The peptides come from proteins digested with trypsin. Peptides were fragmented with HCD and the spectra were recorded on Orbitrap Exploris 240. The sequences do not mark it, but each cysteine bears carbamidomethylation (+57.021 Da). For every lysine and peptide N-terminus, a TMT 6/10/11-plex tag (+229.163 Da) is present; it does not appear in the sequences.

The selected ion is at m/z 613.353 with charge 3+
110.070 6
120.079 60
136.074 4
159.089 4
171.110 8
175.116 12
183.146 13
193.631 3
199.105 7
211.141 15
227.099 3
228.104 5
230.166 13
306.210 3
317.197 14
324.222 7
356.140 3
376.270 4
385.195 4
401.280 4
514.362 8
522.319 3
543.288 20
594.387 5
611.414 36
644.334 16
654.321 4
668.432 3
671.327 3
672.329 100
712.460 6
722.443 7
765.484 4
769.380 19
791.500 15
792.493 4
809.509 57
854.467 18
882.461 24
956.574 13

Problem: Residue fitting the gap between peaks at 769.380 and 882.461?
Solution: Delta = 113.081; match: leucine or isoleucine (L/I) (residue mass 113.084).

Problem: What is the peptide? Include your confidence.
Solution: SPEEPLFPTPLLLR [near certain]

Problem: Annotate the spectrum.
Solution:
* 175.116 = y(1)
* 401.280 = y(3)
* 514.362 = y(4)
* 611.414 = y(5)
* 306.210 = y(5)(2+)
* 712.460 = y(6)
* 809.509 = y(7)
* 956.574 = y(8)
* 317.197 = b(1)
* 543.288 = b(3)
* 672.329 = b(4)
* 769.380 = b(5)
* 882.461 = b(6)
* 594.387 = y(5)-NH3
* 791.500 = y(7)-H2O
* 654.321 = b(4)-H2O
* 644.334 = a(4)
* 854.467 = a(6)
* 171.110 = PT-CO internal
* 183.146 = PL-CO internal
* 199.105 = PT internal
* 211.141 = PL internal
* 227.099 = PE internal
* 324.222 = PLL internal
* 356.140 = PEE internal
* 522.319 = PTPLL internal
* 120.079 = immonium F
* 230.166 = tag ion

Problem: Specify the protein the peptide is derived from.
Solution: [F-actin]-monooxygenase MICAL3 (Mical3, Q8CJ19), residues 1187 to 1200.

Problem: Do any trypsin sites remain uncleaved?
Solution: Missed sites: 0.

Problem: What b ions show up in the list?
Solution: b1, b3, b4, b5 and b6.

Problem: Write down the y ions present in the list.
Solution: y1, y3, y4, y5, y6, y7 and y8.